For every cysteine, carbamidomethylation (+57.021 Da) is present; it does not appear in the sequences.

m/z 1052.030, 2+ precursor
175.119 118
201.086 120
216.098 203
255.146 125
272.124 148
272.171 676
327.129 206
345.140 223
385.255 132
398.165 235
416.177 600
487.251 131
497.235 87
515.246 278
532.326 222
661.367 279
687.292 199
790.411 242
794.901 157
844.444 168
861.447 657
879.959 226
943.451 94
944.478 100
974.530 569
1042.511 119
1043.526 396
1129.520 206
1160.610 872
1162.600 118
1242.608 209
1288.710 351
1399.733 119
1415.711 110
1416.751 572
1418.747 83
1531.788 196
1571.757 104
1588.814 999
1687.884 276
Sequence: SGAEAVGDQKWIAEEFIPR - 99%
Elemental formula: C94H143N25O30
Calculated mass: 2102.0433 Da
Matched intensity: 95%
Protein's organism: Frankia alni
Precursor neutral mass: 2102.045 Da
Order not shown by the fragments: S1-A3
Fragment annotation: [(1588.814, "y13"), (1160.610, "y9"), (272.171, "y2"), (861.447, "y7"), (416.177, "b5"), (1416.751, "y11"), (974.530, "y8"), (1043.526, "parent-17^2"), (1288.710, "y10"), (661.367, "y5"), (515.246, "b6"), (1687.884, "y14"), (790.411, "y6"), (398.165, "b5-18"), (879.959, "y15^2"), (345.140, "b4"), (532.326, "y4"), (1242.608, "b12"), (327.129, "b4-18"), (1129.520, "b11"), (216.098, "b3"), (687.292, "b8"), (1531.788, "y12"), (844.444, "y14^2"), (794.901, "y13^2"), (272.124, "int AEA"), (385.255, "y3"), (487.251, "a6"), (255.146, "y2-17"), (201.086, "int AE"), (1399.733, "y11-17"), (175.119, "y1"), (944.478, "y16^2"), (943.451, "b10"), (497.235, "b6-18")]

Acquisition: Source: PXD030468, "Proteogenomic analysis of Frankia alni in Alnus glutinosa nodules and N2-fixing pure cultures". In terms of species, the sample is from Frankia alni. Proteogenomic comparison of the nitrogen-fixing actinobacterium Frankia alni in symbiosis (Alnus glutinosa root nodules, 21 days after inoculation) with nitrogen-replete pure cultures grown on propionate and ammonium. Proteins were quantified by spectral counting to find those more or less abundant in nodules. The sample: strain: ACN14a. The protein sample was treated with trypsin for digestion. Which instrument? Q Exactive HF.